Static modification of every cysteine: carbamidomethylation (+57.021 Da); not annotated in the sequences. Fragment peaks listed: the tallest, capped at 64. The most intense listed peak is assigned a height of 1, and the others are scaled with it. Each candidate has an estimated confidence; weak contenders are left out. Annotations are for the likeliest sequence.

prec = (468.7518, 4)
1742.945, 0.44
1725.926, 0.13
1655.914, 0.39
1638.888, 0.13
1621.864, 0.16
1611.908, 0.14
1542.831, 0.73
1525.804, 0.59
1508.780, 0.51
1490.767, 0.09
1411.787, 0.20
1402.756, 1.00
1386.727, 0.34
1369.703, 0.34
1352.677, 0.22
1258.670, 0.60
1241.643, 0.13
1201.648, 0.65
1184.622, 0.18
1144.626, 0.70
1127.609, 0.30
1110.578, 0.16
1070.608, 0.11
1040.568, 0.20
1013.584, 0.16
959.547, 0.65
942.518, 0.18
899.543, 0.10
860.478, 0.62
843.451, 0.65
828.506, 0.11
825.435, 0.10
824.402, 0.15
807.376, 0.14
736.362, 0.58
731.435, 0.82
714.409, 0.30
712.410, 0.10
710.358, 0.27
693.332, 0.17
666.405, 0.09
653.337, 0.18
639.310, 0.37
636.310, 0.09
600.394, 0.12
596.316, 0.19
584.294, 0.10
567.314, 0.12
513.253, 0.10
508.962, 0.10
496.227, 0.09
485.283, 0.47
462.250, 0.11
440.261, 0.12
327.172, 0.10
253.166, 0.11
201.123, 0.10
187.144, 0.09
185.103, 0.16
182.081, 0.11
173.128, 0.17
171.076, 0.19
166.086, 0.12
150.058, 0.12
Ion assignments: y1 +M at 150.06, y4 +RGV at 462.25, y6 +IR at 731.44, y7 +E at 860.48, y8 +V at 959.55, y10 +NA at 1144.63, y11 +G at 1201.65, y12 +G at 1258.67, y13 +Q at 1386.73, y14 +R at 1542.83, y15 +I at 1655.91, y16 +S at 1742.95, y6-NH3 at 714.41, y7-NH3 at 843.45, y8-NH3 at 942.52, y10-NH3 at 1127.61, y11-NH3 at 1184.62, y12-NH3 at 1241.64, y13-NH3 at 1369.70, y14-NH3 at 1525.80, y15-NH3 at 1638.89, y16-NH3 at 1725.93, b5-H2O at 596.32, b6-H2O at 653.34, b6-H2O++ at 327.17, b7-H2O at 710.36, b8-H2O at 824.40, internal SI-CO at 173.13, internal SI at 201.12, internal SIRQ at 485.28
Interpretation: ESIRQGGNAVEIRRGVM
Assignment confidence: secure, 99%
Calculated monoisotopic mass: 1870.9796 Da | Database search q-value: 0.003 | Organism: Caenorhabditis elegans | Termini: one end was not made by the enzyme | Stretches of unproven order: N8-A9, I12-R13, R14-V16

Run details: organism=Caenorhabditis elegans. Conditions of this sample: strain: syp-4::ha(ie29); gfp::cosa-1(meIs8); genotype: HA-tagged SYP-4, GFP-tagged COSA-1; material: meiotic nuclei from germline; time: young adult (48 hours after L1); medium: peptone-enriched nematode growth medium with E. coli OP50; treatment: bait: anti-HA antibody (SYP-4::HA); extract: anti-HA immunoprecipitation, in-gel digestion. enzyme=chymotrypsin.